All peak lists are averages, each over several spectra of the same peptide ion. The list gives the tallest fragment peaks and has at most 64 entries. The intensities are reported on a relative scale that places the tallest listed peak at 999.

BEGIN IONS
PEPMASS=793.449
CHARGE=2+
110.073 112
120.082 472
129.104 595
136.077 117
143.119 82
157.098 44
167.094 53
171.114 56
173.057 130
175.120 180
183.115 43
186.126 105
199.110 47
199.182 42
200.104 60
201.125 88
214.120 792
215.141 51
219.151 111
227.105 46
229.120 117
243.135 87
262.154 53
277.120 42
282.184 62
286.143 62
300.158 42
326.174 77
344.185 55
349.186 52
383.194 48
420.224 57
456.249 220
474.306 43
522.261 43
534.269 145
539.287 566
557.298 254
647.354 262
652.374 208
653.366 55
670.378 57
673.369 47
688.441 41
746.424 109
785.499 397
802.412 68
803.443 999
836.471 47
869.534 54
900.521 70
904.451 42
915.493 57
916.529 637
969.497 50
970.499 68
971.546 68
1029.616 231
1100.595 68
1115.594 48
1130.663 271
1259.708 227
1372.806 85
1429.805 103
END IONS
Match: [Carbamidomethyl]-VGLETLLGVLNASSR
Confidence: 99%
Modifications: carbamidomethylation on the N-terminus | Monoisotopic mass: 1584.8835 Da | Share of listed intensity explained: 70% | Bonds covered: 14 of 14 | Source protein: High frequency lysogenization protein HflD (hflD, P25746) | Residues: 64-78 | Organism: Escherichia coli
Labelled peaks: y1 = 175.12; y2 = 262.15; y3 = 349.19; y4 = 420.22; y5 = 534.27; y6 = 647.35; y7 = 746.42; y8 = 803.44; y9 = 916.53; y10 = 1029.62; y11 = 1130.66; y12 = 1259.71; y13 = 1372.81; y14 = 1429.81; b1 = 157.10; b2 = 214.12; b4 = 456.25; b5 = 557.30; b6 = 670.38; b5-H2O = 539.29; b6-H2O = 652.37; a1 = 129.10; a2 = 186.13; internal GL-CO = 143.12; internal GL = 171.11; internal TL = 215.14; internal LE = 243.14; internal GLE = 300.16; internal LET-H2O = 326.17; internal LET = 344.19; b6-H2O 13C = 653.37

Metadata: Sample species: Escherichia coli. The experiment used HCD for fragmentation.